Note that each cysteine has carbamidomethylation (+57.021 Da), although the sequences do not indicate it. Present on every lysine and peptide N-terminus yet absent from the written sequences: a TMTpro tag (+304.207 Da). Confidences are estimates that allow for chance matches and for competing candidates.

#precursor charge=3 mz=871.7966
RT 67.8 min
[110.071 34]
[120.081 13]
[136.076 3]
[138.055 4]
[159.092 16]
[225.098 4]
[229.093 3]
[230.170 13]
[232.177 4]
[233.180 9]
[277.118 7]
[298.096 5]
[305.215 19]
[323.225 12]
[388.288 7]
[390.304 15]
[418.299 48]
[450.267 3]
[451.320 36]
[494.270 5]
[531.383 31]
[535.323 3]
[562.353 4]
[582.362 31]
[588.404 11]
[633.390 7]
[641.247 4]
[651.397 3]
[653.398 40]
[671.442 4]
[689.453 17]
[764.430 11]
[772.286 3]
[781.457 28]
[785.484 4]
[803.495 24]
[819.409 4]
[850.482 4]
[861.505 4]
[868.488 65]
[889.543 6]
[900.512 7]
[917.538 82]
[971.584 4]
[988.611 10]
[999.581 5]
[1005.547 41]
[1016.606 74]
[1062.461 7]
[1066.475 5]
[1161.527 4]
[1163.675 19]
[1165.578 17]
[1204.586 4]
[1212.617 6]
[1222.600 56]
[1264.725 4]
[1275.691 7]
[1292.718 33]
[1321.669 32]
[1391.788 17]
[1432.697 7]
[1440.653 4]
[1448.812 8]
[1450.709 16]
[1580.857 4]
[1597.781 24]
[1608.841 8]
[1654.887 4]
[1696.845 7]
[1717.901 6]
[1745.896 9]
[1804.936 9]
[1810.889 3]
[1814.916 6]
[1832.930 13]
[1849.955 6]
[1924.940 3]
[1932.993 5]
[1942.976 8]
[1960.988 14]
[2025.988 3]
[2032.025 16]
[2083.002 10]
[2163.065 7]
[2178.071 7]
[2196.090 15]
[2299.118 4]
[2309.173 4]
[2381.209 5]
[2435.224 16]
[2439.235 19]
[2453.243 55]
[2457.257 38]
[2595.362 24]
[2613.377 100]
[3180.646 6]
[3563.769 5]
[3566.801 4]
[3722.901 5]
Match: IIGTNNVFEVGCHSQAMK - 99%
PTMs: only the fixed ones | Elemental formula: C101[13C]14H187N27[15N]4O33S2 | Calculated mass: 2612.3700 Da | Matched intensity: 78% | Bond coverage: 17 of 17 | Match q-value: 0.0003 | Residues whose order the peaks leave open: none
Fragment annotation: 110.07 is Imm-H, 120.08 is Imm-F, 225.10 is int. HS, 229.09 is int. NN, 277.12 is int. FE, 298.10 is int. CH, 305.22 is cleaved tag, 390.30 is a1, 418.30 is b1, 451.32 is y1, 494.27 is y6-H2O++, 531.38 is b2, 582.36 is y2, 588.40 is b3, 653.40 is y3, 671.44 is b4-H2O, 689.45 is b4, 764.43 is y4-NH3, 781.46 is y4, 785.48 is b5-H2O, 803.50 is b5, 850.48 is y5-H2O, 868.49 is y5, 889.54 is a6, 900.51 is b6-NH3, 917.54 is b6, 988.61 is a7, 999.58 is b7-NH3, 1005.55 is y6, 1016.61 is b7, 1163.68 is b8, 1165.58 is y7, 1204.59 is y8-H2O, 1222.60 is y8, 1264.73 is a9, 1275.69 is b9-NH3, 1292.72 is b9, 1321.67 is y9, 1391.79 is b10, 1432.70 is y10-H2O, 1448.81 is b11, 1450.71 is y10, 1597.78 is y11, 1608.84 is b12, 1696.85 is y12, 1717.90 is a13, 1745.90 is b13, 1804.94 is a14, 1810.89 is y13, 1814.92 is b14-H2O, 1832.93 is b14, 1924.94 is y14, 1932.99 is a15, 1942.98 is b15-H2O, 1960.99 is b15, 2025.99 is y15, 2032.03 is b16, 2083.00 is y16, 2163.07 is b17, 2178.07 is y17-H2O, 2196.09 is y17, 2613.38 is prec

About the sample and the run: The sample was obtained from Rattus norvegicus. The sample: material: hippocampus; time: aged (70 weeks old at start); tmt mix: ethanol gavage and water gavage rats; fraction: 13. Protein cleavage by trypsin. The measurements were made on Q Exactive HF.